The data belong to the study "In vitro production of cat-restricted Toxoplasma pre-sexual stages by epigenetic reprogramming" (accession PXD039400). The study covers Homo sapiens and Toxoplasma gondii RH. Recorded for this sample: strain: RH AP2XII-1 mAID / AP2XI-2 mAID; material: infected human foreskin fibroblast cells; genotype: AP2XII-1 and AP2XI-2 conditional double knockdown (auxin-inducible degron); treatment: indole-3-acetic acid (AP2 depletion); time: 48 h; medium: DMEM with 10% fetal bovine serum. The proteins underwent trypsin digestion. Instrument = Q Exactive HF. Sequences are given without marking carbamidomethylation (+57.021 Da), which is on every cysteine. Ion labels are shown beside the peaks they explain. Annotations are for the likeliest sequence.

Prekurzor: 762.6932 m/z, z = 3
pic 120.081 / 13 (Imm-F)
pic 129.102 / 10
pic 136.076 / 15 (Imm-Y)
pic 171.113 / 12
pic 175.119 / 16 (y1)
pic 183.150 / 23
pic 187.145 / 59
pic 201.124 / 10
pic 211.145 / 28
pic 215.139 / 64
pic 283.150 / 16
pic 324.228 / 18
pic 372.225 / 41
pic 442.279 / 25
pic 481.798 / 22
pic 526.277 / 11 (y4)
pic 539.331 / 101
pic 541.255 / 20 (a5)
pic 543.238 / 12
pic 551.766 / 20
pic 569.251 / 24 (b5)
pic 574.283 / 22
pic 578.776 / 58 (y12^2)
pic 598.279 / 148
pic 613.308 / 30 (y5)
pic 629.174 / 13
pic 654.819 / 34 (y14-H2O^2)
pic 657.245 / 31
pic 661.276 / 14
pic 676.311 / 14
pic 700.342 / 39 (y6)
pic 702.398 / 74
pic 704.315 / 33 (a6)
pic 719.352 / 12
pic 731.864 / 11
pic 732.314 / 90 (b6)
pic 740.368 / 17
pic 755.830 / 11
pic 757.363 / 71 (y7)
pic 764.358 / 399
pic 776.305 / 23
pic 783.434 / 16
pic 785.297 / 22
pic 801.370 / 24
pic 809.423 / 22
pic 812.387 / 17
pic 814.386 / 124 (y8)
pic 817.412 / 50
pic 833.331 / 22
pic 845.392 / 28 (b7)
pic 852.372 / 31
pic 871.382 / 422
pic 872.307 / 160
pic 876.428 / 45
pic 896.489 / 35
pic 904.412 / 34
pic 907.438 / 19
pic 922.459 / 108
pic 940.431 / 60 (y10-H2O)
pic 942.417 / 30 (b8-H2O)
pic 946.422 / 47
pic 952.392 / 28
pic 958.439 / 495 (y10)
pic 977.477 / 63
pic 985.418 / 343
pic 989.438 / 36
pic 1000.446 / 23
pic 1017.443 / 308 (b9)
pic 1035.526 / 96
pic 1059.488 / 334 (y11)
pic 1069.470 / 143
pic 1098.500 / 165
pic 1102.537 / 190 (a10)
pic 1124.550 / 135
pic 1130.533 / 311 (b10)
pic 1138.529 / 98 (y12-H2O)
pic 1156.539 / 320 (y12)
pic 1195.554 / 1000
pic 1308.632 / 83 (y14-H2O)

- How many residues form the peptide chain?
  The peptide has 22 residues.

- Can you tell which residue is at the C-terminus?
  Arginine, symbol R.

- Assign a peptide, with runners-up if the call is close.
  LASCHYLDGLPTSGGGSSFGFR
Confidence: secure

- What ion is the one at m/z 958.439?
  Peak at m/z 958.439, assigned y10: the last 10 residues (SGGGSSFGFR), charge 1+.

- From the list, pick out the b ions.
  b5, b6, b7, b9 and b10.

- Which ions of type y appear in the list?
  y1, y4, y5, y6, y7, y8, y10, y11 and y12.